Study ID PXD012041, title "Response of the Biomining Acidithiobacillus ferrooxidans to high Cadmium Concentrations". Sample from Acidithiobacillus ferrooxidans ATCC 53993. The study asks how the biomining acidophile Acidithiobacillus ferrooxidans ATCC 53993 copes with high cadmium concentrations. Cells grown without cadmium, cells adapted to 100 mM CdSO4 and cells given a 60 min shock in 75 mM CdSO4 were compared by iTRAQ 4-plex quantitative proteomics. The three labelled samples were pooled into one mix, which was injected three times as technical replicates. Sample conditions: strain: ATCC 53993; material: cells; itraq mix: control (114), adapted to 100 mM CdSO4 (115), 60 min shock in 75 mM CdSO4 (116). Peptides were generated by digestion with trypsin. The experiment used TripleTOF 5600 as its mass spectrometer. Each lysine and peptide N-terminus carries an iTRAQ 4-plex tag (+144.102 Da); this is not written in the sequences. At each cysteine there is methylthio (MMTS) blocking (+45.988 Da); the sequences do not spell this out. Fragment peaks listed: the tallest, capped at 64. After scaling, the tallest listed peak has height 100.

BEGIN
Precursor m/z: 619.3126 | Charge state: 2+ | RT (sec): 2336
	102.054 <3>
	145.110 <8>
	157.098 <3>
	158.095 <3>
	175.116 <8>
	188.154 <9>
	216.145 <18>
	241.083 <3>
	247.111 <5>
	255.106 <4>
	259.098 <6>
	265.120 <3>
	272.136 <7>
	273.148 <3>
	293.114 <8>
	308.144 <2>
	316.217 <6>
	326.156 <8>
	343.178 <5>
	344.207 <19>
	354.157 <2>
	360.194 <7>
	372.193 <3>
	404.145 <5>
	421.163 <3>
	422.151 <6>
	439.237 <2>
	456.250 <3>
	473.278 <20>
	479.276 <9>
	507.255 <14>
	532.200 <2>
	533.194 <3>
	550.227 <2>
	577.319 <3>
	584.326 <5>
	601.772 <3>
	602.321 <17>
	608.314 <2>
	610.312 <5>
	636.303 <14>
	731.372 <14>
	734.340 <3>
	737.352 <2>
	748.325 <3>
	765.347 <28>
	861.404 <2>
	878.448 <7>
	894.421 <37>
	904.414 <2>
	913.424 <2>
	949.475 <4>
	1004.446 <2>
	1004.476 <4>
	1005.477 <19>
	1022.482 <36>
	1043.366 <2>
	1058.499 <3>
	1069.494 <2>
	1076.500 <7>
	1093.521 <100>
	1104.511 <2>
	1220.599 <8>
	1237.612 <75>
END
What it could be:
* AQYEEIANR - confident, 99%
Formula: C50[13C]3H84N15[15N]O18
Error: -9.2 ppm
Explained intensity: 65%
Bond coverage: 8 of 8
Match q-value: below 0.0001
Protein match: Keratin, type II cytoskeletal 5 (KRT5, P13647)
Protein positions: 344-352
Protein's organism: Homo sapiens
Residues the ladder does not order: none
Ion assignments: 102.054 [immonium E], 158.095 [y1-NH3], 175.116 [y1], 188.154 [a1], 216.145 [b1], 272.136 [y2-NH3], 343.178 [y3-NH3], 344.207 [b2], 360.194 [y3], 404.145 [int. YEE-H2O], 422.151 [int. YEE], 456.250 [y4-NH3], 473.278 [y4], 479.276 [a3], 507.255 [b3], 584.326 [y5-H2O], 602.321 [y5], 608.314 [a4], 610.312 [prec-H2O^2], 636.303 [b4], 731.372 [y6], 737.352 [a5], 748.325 [b5-NH3], 765.347 [b5], 861.404 [b6-NH3], 878.448 [b6], 894.421 [y7], 949.475 [b7], 1004.476 [y8-H2O], 1005.477 [y8-NH3], 1022.482 [y8], 1237.612 [prec]